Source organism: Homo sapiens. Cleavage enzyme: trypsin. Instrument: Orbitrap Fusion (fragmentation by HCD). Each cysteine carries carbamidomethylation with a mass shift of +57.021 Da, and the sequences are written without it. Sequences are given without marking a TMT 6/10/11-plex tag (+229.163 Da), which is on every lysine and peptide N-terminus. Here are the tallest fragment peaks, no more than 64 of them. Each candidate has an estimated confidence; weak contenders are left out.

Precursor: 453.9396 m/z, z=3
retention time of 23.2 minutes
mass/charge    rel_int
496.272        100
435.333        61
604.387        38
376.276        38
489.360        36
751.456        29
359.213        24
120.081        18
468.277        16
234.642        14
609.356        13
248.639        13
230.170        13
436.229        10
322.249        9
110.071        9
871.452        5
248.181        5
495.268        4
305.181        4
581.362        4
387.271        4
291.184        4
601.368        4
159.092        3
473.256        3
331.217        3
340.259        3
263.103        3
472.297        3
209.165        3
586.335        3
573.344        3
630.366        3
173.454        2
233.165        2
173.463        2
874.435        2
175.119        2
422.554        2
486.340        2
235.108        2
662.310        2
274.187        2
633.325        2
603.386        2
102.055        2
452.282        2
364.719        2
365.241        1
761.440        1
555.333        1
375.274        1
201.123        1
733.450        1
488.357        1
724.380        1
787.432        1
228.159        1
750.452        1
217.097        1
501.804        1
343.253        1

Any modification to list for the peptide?
No reportable modification.

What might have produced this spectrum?
EHIFDIK
Match confidence: 99%

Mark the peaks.
| m/z | ion |
|---|---|
| 102.055 | imm. E |
| 110.071 | imm. H |
| 120.081 | imm. F |
| 230.170 | whole tag |
| 235.108 | internal FD-28 |
| 248.639 | b2^2+ |
| 263.103 | internal FD |
| 305.181 | b3^2+ |
| 331.217 | a1 |
| 359.213 | b1 |
| 376.276 | y1 |
| 436.229 | b5^2+ |
| 468.277 | a2 |
| 489.360 | y2 |
| 496.272 | b2 |
| 581.362 | a3 |
| 604.387 | y3 |
| 609.356 | b3 |
| 733.450 | y4-18 |
| 751.456 | y4 |
| 871.452 | b5 |

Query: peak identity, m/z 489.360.
m/z 489.360 is identified as y2, representing the last 2 residues (IK), charge 1+.

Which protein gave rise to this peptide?
Cilia- and flagella-associated protein 47 (CFAP47, Q6ZTR5), residues 2399 to 2405.

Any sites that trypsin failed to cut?
No, none.

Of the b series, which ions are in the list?
b1, b2, b3 and b5.